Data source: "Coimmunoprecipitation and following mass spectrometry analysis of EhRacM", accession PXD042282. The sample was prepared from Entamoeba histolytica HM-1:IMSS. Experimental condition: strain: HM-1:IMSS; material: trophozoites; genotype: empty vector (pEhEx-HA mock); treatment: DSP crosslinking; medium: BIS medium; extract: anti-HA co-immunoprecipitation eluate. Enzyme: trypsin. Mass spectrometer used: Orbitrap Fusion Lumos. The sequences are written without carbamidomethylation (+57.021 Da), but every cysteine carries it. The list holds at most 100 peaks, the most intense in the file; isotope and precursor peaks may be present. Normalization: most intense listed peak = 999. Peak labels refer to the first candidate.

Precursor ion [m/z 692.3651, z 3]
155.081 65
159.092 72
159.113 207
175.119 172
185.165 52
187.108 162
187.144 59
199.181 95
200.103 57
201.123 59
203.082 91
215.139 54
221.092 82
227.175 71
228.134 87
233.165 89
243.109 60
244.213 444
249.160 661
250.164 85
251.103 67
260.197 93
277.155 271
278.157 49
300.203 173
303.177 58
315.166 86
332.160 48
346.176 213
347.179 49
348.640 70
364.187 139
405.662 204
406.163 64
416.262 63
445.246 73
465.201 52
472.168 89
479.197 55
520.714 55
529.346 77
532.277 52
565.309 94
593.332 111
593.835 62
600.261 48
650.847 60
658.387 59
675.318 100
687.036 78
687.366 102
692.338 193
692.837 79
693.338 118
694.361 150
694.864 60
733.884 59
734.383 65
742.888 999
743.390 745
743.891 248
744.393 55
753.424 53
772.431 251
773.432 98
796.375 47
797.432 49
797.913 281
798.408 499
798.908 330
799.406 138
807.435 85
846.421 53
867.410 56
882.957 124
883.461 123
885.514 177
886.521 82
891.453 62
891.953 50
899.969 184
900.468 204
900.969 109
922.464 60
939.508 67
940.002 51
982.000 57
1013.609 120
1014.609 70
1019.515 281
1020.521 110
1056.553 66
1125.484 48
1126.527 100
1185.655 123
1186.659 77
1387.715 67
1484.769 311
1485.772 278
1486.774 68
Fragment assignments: y1 +R = 175.12, y2 +Q = 303.18, y3 +L = 416.26, y4 +L = 529.35, y5 +E = 658.39, y6 +N = 772.43, y7 +I = 885.51, y8 +K = 1013.61, y10 +GD = 1185.66, y10(2+) = 593.33, y11(2+) +D = 650.85, y12 +S = 1387.72, y12(2+) = 694.36, y13 +P = 1484.77, y13(2+) = 742.89, y16(2+) +SVQ = 899.97, b2 +LY = 277.16, b3 +S = 364.19, y13-18(2+) = 733.88, y14-18(2+) = 797.91, y14-17(2+) = 798.41, y16-17(2+) = 891.45, b3-18 = 346.18, b4-18 = 445.25, a2 = 249.16, int(SV-28) = 159.11, int(SV) = 187.11, int(LL-28) = 199.18, int(LL) = 227.18, int(VQ) = 228.13, int(YS) = 251.10, int(SVQ) = 315.17, int(PSDGD) = 472.17, int(PSDGDK) = 600.26, a2+i = 250.16, b2+i = 278.16, b3-18+i = 347.18, y10(2+)+i = 593.84, y12(2+)+i = 694.86, y13-18(2+)+i = 734.38, y13(2+)+i = 743.39, y13(2+)+2i = 743.89, y13(2+)+3i = 744.39, y6+i = 773.43, y14-17(2+)+i = 798.91, y14-17(2+)+2i = 799.41, y7+i = 886.52, y16-17(2+)+i = 891.95, y16(2+)+i = 900.47, y16(2+)+2i = 900.97, y8+i = 1014.61, y10+i = 1186.66, y13+i = 1485.77, y13+2i = 1486.77
Matches:
* LYSVQPSDGDKINELLQR, probability 0.99
PTMs: none; Formula: C90H147N25O31; Calculated monoisotopic mass: 2074.0695 Da; Error: +1.9 ppm; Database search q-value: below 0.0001; Source protein: non-specific serine/threonine protein kinase (EHI_044190, C4M791); Residues: 53-70; Species: Entamoeba histolytica